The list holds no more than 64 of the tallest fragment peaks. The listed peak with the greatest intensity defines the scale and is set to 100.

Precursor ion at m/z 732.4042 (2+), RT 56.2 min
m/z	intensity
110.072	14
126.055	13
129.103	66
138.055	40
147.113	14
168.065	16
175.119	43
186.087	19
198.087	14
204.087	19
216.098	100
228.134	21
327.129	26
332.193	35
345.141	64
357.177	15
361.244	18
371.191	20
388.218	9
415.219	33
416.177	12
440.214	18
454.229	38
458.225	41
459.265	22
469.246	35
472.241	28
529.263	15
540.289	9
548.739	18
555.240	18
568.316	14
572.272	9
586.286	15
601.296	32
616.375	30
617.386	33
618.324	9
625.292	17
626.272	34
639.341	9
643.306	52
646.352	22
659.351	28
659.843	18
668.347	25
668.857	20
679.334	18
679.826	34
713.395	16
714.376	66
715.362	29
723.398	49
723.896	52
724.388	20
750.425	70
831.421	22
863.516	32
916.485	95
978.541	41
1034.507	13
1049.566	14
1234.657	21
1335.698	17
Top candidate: KTANADLPLAHGQK
Reliability: very high
Also possible: -
Molecular formula: C63H106N20O20
Theoretical neutral mass: 1462.7892 Da
Precursor error: +3.2 ppm
Intensity explained: 35%
Precursor neutral mass: 1462.794 Da
Order not shown by the fragments: A3-N4, P8-L9, G12-Q13
What each peak is: 147.113: y1 +K | 332.193: y3 +GQ | 469.246: y4 +H | 540.289: y5 +A | 750.425: y7 +PL | 863.516: y8 +L | 978.541: y9 +D | 1049.566: y10 +A | 1234.657: y12 +AN | 1335.698: y13 +T | 668.347: y13++ | 601.296: b6 | 714.376: b7 +L | 659.351: b13++ | 129.103: y1-H2O | 659.843: y13-NH3++ | 723.398: prec-H2O++ | 723.896: prec-NH3++ | 110.072: imm. H

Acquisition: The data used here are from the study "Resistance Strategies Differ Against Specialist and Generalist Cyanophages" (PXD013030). Sample conditions: organism: Synechococcus; treatment: cyanophage infection. Digestion was done with trypsin. Instrument used: Q Exactive. Fragmentation used: HCD.